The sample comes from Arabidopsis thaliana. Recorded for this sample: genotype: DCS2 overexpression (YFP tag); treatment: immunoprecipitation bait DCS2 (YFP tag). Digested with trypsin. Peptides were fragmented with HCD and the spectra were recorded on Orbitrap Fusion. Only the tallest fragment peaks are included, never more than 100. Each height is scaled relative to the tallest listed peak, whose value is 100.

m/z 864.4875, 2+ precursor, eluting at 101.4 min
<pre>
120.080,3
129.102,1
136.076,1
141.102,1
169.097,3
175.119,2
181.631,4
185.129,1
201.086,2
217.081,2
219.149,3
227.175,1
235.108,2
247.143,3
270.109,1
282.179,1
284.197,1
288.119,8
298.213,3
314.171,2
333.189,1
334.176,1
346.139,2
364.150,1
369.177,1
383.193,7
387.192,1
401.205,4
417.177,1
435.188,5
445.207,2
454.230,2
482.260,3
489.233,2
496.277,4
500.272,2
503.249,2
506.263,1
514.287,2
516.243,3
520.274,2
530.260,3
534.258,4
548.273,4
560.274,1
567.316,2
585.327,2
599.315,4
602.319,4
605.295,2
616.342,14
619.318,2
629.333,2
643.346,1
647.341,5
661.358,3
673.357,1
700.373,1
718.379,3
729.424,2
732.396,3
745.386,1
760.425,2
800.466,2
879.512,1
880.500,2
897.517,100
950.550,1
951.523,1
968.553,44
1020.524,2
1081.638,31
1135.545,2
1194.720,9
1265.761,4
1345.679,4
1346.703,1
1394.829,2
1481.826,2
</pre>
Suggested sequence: VFSEALLAPAIPSVSAR
Probability correct: 99%
PTMs: none
Elemental formula: C79H130N20O23
Mass error: -0.8 ppm
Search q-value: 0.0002
Protein match: Dicarboxylate transporter 1, chloroplastic (DIT1, Q9LXV3)
Protein positions: 212-228
Species: Arabidopsis thaliana
Neutral mass: 1726.960 Da
Stretches of unproven order: V1-F2, P12-V14, S15-A16
Fragment matches: y1 = 175.119, y3 = 333.189, y6 = 616.342, y7 = 729.424, y8 = 800.466, y9 = 897.517, y10 = 968.553, y11 = 1081.638, y12 = 1194.720, y13 = 1265.761, y15 = 1481.826, b2 = 247.143, b3 = 334.176, b5 = 534.258, b6 = 647.341, b7 = 760.425, y6-NH3 = 599.315, y9-H2O = 879.512, y10-H2O = 950.550, y10-NH3 = 951.523, b4-H2O = 445.207, b5-H2O = 516.243, b6-H2O = 629.333, a2 = 219.149, a5 = 506.263, int(AP-CO) = 141.102, int(AP) = 169.097, int(AL) = 185.129, int(EA) = 201.086, int(SE) = 217.081, int(LL) = 227.175, int(FS) = 235.108, int(SEA-H2O) = 270.109, int(LAP) = 282.179, int(SEA) = 288.119, int(ALL) = 298.213, int(EAL) = 314.171, int(FSE-H2O) = 346.139, int(FSE) = 364.150, int(SEAL) = 401.205, int(FSEA) = 435.188, imm(F) = 120.080